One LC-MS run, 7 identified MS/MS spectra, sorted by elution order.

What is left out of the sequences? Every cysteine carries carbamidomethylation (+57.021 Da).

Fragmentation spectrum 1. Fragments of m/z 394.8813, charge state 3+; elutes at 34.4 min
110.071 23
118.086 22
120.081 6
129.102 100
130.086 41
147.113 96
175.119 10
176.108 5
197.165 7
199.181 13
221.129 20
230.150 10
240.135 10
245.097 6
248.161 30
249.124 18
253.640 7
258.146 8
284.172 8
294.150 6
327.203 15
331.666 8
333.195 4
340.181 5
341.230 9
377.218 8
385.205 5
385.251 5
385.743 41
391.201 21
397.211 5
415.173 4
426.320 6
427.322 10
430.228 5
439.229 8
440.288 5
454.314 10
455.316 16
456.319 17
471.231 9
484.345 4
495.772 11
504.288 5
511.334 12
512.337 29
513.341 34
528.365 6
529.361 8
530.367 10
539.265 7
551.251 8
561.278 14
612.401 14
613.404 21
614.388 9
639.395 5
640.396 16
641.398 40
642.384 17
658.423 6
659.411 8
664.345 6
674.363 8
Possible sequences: {"KIGDHQLPM[Oxidation]K": "99%"}
Matched peaks:
110.071 23 Imm-H
118.086 22 ?
120.081 6 ?
129.102 100 y1-H2O
130.086 41 y1-NH3
147.113 96 y1
175.119 10 ?
176.108 5 ?
197.165 7 ?
199.181 13 ?
221.129 20 ?
230.150 10 y2-CH4SO
240.135 10 ?
245.097 6 ?
248.161 30 ?
249.124 18 ?
253.640 7 ?
258.146 8 ?
284.172 8 ?
294.150 6 y2
327.203 15 y3-CH4SO
331.666 8 b6-NH3++
333.195 4 ?
340.181 5 b6++
341.230 9 ?
377.218 8 ?
385.205 5 y6++
385.251 5 ?
385.743 41 ?
391.201 21 y3
397.211 5 b4-NH3
415.173 4 ?
426.320 6 ?
427.322 10 ?
430.228 5 ?
439.229 8 y8-CH4SO++
440.288 5 y4-CH4SO
454.314 10 ?
455.316 16 ?
456.319 17 ?
471.231 9 y8++
484.345 4 ?
495.772 11 ?
504.288 5 y4
511.334 12 ?
512.337 29 ?
513.341 34 ?
528.365 6 ?
529.361 8 ?
530.367 10 ?
539.265 7 ?
551.251 8 ?
561.278 14 ?
612.401 14 ?
613.404 21 ?
614.388 9 ?
639.395 5 ?
640.396 16 ?
641.398 40 ?
642.384 17 ?
658.423 6 ?
659.411 8 ?
664.345 6 ?
674.363 8 ?

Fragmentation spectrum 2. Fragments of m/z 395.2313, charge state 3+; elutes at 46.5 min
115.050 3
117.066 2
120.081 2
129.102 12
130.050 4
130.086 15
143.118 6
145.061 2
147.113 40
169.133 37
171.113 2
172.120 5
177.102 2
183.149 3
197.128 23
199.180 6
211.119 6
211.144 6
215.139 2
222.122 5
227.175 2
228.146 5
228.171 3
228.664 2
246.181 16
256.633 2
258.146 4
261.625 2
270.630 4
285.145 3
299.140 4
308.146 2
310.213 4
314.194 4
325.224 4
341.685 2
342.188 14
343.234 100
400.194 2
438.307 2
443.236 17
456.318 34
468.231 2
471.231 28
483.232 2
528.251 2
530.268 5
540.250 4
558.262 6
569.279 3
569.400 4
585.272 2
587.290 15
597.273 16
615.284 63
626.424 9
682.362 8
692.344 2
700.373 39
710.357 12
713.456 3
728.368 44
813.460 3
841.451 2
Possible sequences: {"ARGGESGLIPVK": "99%"}
Matched peaks:
115.050 3 int(GG)
117.066 2 int(SG-CO)
120.081 2 ?
129.102 12 y1-H2O
130.050 4 ?
130.086 15 y1-NH3
143.118 6 int(GL-CO)
145.061 2 int(SG)
147.113 40 y1
169.133 37 int(PV-CO)
171.113 2 int(GL)
172.120 5 y3++
177.102 2 ?
183.149 3 int(IP-CO)
197.128 23 int(PV)
199.180 6 int(LI-CO)
211.119 6 b2-NH3
211.144 6 int(IP)
215.139 2 ?
222.122 5 ?
227.175 2 int(LI)
228.146 5 b2
228.171 3 y2-H2O
228.664 2 y4++
246.181 16 y2
256.633 2 ?
258.146 4 int(SGL)
261.625 2 ?
270.630 4 b6-H2O++
285.145 3 ?
299.140 4 b7-H2O++
308.146 2 b7++
310.213 4 int(IPV)
314.194 4 a4
325.224 4 y3-H2O
341.685 2 ?
342.188 14 b4
343.234 100 y3
400.194 2 int(RGGE)
438.307 2 y4-H2O
443.236 17 a5
456.318 34 y4
468.231 2 ?
471.231 28 b5
483.232 2 ?
528.251 2 ?
530.268 5 a6
540.250 4 b6-H2O
558.262 6 b6
569.279 3 ?
569.400 4 y5
585.272 2 ?
587.290 15 a7
597.273 16 b7-H2O
615.284 63 b7
626.424 9 y6
682.362 8 ?
692.344 2 ?
700.373 39 a8
710.357 12 b8-H2O
713.456 3 y7
728.368 44 b8
813.460 3 a9
841.451 2 b9

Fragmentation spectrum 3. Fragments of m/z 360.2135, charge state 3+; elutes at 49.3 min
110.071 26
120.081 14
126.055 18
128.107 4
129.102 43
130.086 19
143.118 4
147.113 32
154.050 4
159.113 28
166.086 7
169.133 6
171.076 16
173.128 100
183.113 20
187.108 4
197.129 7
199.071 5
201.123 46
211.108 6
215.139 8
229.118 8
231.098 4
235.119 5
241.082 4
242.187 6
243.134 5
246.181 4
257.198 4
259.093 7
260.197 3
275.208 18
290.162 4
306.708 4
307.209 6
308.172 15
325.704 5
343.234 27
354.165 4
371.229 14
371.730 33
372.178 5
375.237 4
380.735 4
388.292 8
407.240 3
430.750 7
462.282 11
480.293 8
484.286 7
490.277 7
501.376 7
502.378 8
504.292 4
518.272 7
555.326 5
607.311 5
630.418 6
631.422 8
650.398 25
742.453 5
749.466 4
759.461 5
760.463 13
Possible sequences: {"SLEVGLHPVK": "99%"}
Matched peaks:
110.071 26 Imm-H
120.081 14 ?
126.055 18 ?
128.107 4 ?
129.102 43 y1-H2O
130.086 19 y1-NH3
143.118 4 ?
147.113 32 y1
154.050 4 ?
159.113 28 ?
166.086 7 ?
169.133 6 int(PV-CO)
171.076 16 ?
173.128 100 a2
183.113 20 b2-H2O
187.108 4 ?
197.129 7 int(PV)
199.071 5 ?
201.123 46 b2
211.108 6 int(EV-H2O)
215.139 8 int(LE-CO)
229.118 8 int(EV)
231.098 4 ?
235.119 5 int(HP)
241.082 4 ?
242.187 6 ?
243.134 5 int(LE)
246.181 4 y2
257.198 4 ?
259.093 7 ?
260.197 3 ?
275.208 18 ?
290.162 4 ?
306.708 4 ?
307.209 6 ?
308.172 15 int(GLH)
325.704 5 y6++
343.234 27 y3
354.165 4 ?
371.229 14 ?
371.730 33 ?
372.178 5 ?
375.237 4 y7++
380.735 4 ?
388.292 8 ?
407.240 3 int(VGLH)
430.750 7 y8-H2O++
462.282 11 y4-H2O
480.293 8 y4
484.286 7 ?
490.277 7 ?
501.376 7 ?
502.378 8 ?
504.292 4 ?
518.272 7 ?
555.326 5 ?
607.311 5 ?
630.418 6 ?
631.422 8 ?
650.398 25 y6
742.453 5 ?
749.466 4 y7
759.461 5 ?
760.463 13 ?
Looks chimeric with: ESVEELIKK, 3+, precursor 358.87. Ions: y2 275.208, y3 388.292, y4 501.376, y5 630.418, y6 759.461

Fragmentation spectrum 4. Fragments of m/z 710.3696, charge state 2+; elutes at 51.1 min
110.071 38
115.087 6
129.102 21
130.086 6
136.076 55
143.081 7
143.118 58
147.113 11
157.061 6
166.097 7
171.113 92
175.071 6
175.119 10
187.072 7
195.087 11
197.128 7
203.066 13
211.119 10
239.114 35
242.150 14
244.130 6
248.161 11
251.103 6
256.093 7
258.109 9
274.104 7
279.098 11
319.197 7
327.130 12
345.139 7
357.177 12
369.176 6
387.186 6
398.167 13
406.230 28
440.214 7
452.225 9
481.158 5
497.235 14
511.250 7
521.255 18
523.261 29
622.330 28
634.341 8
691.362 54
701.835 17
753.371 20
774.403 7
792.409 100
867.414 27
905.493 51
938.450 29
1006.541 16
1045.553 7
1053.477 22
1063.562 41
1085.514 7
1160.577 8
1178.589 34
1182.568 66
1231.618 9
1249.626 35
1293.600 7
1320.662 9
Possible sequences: {"VAADGTITGLDSATK": "99%"}
Matched peaks:
110.071 38 ?
115.087 6 int(AA-CO)
129.102 21 y1-H2O
130.086 6 y1-NH3
136.076 55 ?
143.081 7 int(AA)
143.118 58 a2
147.113 11 y1
157.061 6 ?
166.097 7 ?
171.113 92 b2
175.071 6 ?
175.119 10 ?
187.072 7 int(AD)
195.087 11 ?
197.128 7 ?
203.066 13 ?
211.119 10 ?
239.114 35 ?
242.150 14 b3
244.130 6 ?
248.161 11 y2
251.103 6 ?
256.093 7 int(DGT-H2O)
258.109 9 int(AAD)
274.104 7 int(DGT)
279.098 11 ?
319.197 7 y3
327.130 12 ?
345.139 7 int(ADGT)
357.177 12 b4
369.176 6 ?
387.186 6 int(DGTI)
398.167 13 ?
406.230 28 y4
440.214 7 ?
452.225 9 ?
481.158 5 ?
497.235 14 b6-H2O
511.250 7 ?
521.255 18 y5
523.261 29 ?
622.330 28 ?
634.341 8 y6
691.362 54 y7
701.835 17 ?
753.371 20 ?
774.403 7 y8-H2O
792.409 100 y8
867.414 27 ?
905.493 51 y9
938.450 29 ?
1006.541 16 y10
1045.553 7 y11-H2O
1053.477 22 ?
1063.562 41 y11
1085.514 7 ?
1160.577 8 y12-H2O
1178.589 34 y12
1182.568 66 ?
1231.618 9 y13-H2O
1249.626 35 y13
1293.600 7 ?
1320.662 9 y14
Looks chimeric with: SDYDANMVANYR, 2+, precursor 709.80. Ions: y1 175.119, b2 203.066, y3 452.225, b4 481.158, y4 523.261, y5 622.330, y6 753.371, y7 867.414, y8 938.450, y9 1053.477

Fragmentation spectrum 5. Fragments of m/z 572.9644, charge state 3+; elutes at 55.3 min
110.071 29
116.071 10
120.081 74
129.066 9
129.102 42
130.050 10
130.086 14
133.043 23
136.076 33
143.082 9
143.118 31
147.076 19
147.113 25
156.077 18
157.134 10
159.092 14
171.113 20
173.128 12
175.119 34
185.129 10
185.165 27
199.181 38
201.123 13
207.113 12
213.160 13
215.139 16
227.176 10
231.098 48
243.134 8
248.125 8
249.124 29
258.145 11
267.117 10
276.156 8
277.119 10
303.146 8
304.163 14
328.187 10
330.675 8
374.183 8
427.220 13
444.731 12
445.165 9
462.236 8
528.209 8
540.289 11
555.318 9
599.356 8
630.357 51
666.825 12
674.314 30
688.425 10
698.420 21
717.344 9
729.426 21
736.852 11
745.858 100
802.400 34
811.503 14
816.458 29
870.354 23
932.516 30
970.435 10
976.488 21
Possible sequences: {"ILGTSIEDIDRAEER": "99%"}
Matched peaks:
110.071 29 ?
116.071 10 ?
120.081 74 ?
129.066 9 ?
129.102 42 ?
130.050 10 ?
130.086 14 ?
133.043 23 ?
136.076 33 ?
143.082 9 ?
143.118 31 ?
147.076 19 ?
147.113 25 ?
156.077 18 ?
157.134 10 ?
159.092 14 ?
171.113 20 ?
173.128 12 ?
175.119 34 y1
185.129 10 ?
185.165 27 ?
199.181 38 a2
201.123 13 ?
207.113 12 ?
213.160 13 ?
215.139 16 ?
227.176 10 b2
231.098 48 ?
243.134 8 ?
248.125 8 ?
249.124 29 ?
258.145 11 ?
267.117 10 ?
276.156 8 ?
277.119 10 ?
303.146 8 ?
304.163 14 y2
328.187 10 ?
330.675 8 y5++
374.183 8 ?
427.220 13 ?
444.731 12 y7++
445.165 9 ?
462.236 8 ?
528.209 8 ?
540.289 11 ?
555.318 9 ?
599.356 8 ?
630.357 51 ?
666.825 12 y11++
674.314 30 ?
688.425 10 ?
698.420 21 ?
717.344 9 y12++
729.426 21 ?
736.852 11 y13-H2O++
745.858 100 y13++
802.400 34 y14++
811.503 14 ?
816.458 29 ?
870.354 23 ?
932.516 30 ?
970.435 10 ?
976.488 21 ?

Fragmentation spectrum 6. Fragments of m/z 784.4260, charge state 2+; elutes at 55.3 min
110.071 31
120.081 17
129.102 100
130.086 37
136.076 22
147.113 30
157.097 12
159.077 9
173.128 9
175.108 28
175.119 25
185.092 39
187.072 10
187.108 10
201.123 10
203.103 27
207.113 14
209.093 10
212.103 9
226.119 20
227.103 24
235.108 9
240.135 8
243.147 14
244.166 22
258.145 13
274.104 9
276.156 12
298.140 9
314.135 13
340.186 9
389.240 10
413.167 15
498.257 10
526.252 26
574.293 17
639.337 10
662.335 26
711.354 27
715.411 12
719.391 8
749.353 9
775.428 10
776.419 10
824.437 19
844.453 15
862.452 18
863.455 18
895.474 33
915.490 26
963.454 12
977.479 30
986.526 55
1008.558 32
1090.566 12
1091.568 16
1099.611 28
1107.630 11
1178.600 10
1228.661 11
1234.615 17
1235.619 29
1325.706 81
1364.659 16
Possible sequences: {"KNPEIAAEIEQGIR": "99%"}
Matched peaks:
110.071 31 ?
120.081 17 ?
129.102 100 ?
130.086 37 ?
136.076 22 ?
147.113 30 ?
157.097 12 ?
159.077 9 ?
173.128 9 ?
175.108 28 ?
175.119 25 y1
185.092 39 ?
187.072 10 ?
187.108 10 ?
201.123 10 ?
203.103 27 ?
207.113 14 ?
209.093 10 ?
212.103 9 ?
226.119 20 b2-NH3
227.103 24 ?
235.108 9 ?
240.135 8 ?
243.147 14 b2
244.166 22 ?
258.145 13 ?
274.104 9 ?
276.156 12 ?
298.140 9 ?
314.135 13 ?
340.186 9 int(PEI)
389.240 10 ?
413.167 15 ?
498.257 10 ?
526.252 26 ?
574.293 17 ?
639.337 10 ?
662.335 26 ?
711.354 27 ?
715.411 12 y6
719.391 8 ?
749.353 9 ?
775.428 10 prec-H2O++
776.419 10 ?
824.437 19 ?
844.453 15 y7
862.452 18 ?
863.455 18 ?
895.474 33 ?
915.490 26 y8
963.454 12 ?
977.479 30 ?
986.526 55 y9
1008.558 32 ?
1090.566 12 ?
1091.568 16 ?
1099.611 28 y10
1107.630 11 ?
1178.600 10 ?
1228.661 11 y11
1234.615 17 ?
1235.619 29 ?
1325.706 81 y12
1364.659 16 ?
Looks chimeric with: TTEGSLDSLSGEIEK, 2+, precursor 783.38. Ions: y1 147.113, b2 203.103, y2 276.156, y3 389.240, y6 662.335, y8 862.452, y9 977.479, y10 1090.566, y12 1234.615

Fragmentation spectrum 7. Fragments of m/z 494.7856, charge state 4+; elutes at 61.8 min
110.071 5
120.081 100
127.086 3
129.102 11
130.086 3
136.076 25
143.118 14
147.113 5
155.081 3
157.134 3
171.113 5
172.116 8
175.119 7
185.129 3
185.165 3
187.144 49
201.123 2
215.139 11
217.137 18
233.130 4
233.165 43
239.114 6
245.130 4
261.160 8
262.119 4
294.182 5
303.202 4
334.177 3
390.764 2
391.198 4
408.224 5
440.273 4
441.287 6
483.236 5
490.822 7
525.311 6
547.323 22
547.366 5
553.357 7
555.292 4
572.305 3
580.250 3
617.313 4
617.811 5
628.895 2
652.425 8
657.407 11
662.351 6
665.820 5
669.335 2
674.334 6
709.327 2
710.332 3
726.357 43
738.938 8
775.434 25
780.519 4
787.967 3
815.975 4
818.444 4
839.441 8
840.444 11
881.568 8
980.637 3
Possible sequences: {"MITGPYGYLVTKVLHRK": "99%"}
Matched peaks:
110.071 5 Imm-H
120.081 100 ?
127.086 3 ?
129.102 11 y1-H2O
130.086 3 y1-NH3
136.076 25 Imm-Y
143.118 14 ?
147.113 5 y1
155.081 3 ?
157.134 3 ?
171.113 5 ?
172.116 8 ?
175.119 7 ?
185.129 3 ?
185.165 3 ?
187.144 49 ?
201.123 2 ?
215.139 11 ?
217.137 18 a2
233.130 4 ?
233.165 43 ?
239.114 6 ?
245.130 4 b2
261.160 8 ?
262.119 4 ?
294.182 5 ?
303.202 4 ?
334.177 3 int(GYL)
390.764 2 y6++
391.198 4 ?
408.224 5 ?
440.273 4 y3
441.287 6 y7++
483.236 5 ?
490.822 7 y8++
525.311 6 y13+++
547.323 22 ?
547.366 5 y9++
553.357 7 y4
555.292 4 ?
572.305 3 ?
580.250 3 ?
617.313 4 ?
617.811 5 ?
628.895 2 y10++
652.425 8 y5
657.407 11 y11++
662.351 6 ?
665.820 5 ?
669.335 2 ?
674.334 6 ?
709.327 2 ?
710.332 3 ?
726.357 43 ?
738.938 8 y12++
775.434 25 ?
780.519 4 y6
787.967 3 ?
815.975 4 y14++
818.444 4 ?
839.441 8 ?
840.444 11 ?
881.568 8 y7
980.637 3 y8

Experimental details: The peptides result from digestion with trypsin. Precursors were fragmented using HCD; instrument: Orbitrap Exploris 480.